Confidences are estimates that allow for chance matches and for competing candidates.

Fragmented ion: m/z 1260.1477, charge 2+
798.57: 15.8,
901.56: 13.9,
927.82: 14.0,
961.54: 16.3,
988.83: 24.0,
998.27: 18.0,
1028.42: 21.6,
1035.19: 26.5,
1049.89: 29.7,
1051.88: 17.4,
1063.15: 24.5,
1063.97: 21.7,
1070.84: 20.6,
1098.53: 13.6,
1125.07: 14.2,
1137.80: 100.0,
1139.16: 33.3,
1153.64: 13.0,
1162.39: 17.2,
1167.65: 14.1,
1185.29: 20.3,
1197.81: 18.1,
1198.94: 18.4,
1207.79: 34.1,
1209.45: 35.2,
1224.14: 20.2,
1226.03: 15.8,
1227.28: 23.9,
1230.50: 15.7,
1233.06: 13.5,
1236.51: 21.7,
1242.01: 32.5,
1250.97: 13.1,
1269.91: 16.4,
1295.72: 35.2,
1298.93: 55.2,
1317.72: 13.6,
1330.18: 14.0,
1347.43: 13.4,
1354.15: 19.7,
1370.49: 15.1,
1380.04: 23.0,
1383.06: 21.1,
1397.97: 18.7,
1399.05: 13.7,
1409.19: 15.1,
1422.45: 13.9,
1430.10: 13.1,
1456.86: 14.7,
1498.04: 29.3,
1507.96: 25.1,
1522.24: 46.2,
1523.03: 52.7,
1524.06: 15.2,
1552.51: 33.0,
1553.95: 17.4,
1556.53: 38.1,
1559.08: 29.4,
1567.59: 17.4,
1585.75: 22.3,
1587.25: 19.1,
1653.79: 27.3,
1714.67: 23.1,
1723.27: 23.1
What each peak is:
798.57,y6
927.82,y7 +E
1137.80,y9 +PL
1250.97,y10 +L
1380.04,y11 +E
1723.27,y14 +TIE
1269.91,b11
1383.06,b12 +L
Rank 1: VLQQAAWTIEELPLEYEFPSR
Confidence: strong
Chemical formula: C117H175N27O35
Monoisotopic mass: 2518.2744 Da
Matched intensity: 15%
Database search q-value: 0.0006
Protein: Dynamin GTPase (SELMODRAFT_437242, D8QPL2)
Protein positions: 729-749
Organism: Selaginella moellendorffii
Residues whose order the peaks leave open: V1-W7, T8-E10, P13-L14, Y16-R21

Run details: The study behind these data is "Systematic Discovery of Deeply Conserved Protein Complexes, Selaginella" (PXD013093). Taxonomy: Selaginella moellendorffii. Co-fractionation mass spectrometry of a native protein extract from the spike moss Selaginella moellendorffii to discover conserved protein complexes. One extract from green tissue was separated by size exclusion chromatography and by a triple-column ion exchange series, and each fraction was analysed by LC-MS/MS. Recorded for this sample: run type: fraction series; material: green tissue; extract: native protein extract, size exclusion chromatography; fraction: SEC fraction 04. Protease used: trypsin. The instrument in this experiment was Orbitrap Fusion Lumos. Fragment masses are of low resolution, good to about 0.5 m/z.